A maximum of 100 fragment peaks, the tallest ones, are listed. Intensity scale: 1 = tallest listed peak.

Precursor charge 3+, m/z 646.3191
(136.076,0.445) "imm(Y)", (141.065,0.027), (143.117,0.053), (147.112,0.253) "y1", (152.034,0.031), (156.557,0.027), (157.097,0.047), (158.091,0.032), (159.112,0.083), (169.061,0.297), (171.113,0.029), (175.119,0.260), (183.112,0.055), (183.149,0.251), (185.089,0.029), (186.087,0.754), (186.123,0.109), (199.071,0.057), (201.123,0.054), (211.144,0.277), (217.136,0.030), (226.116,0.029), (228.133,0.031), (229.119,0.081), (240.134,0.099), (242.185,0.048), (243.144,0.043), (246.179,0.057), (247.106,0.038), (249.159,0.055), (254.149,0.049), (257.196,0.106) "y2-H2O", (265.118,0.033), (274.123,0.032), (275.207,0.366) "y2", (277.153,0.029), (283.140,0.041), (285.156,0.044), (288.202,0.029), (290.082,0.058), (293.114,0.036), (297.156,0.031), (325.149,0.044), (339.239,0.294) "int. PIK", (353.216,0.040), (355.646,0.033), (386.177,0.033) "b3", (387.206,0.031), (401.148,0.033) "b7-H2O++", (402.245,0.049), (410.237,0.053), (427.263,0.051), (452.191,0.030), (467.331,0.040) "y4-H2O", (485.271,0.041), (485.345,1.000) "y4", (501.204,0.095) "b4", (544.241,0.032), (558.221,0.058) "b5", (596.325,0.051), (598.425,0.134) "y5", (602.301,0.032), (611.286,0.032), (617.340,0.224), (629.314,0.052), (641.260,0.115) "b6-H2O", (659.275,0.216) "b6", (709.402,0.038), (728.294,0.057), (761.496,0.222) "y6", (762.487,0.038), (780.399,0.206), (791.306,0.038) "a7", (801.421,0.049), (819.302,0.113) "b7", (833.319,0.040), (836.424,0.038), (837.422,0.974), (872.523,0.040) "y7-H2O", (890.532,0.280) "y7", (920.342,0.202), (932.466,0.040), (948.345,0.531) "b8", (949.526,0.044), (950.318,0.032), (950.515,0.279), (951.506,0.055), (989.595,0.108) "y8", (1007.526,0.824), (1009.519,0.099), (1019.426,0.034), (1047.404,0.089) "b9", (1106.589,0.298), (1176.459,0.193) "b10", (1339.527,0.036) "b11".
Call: DNRDGTC[Carbamidomethyl]EVEYIPIKK - high, 99%
Mass error: -0.3 ppm
Bonds covered: 12 of 15
Protein's organism: Dreissena polymorpha

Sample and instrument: The sample originates from Dreissena polymorpha. Proteins were proteolysed with trypsin. For these measurements the instrument was Q Exactive HF.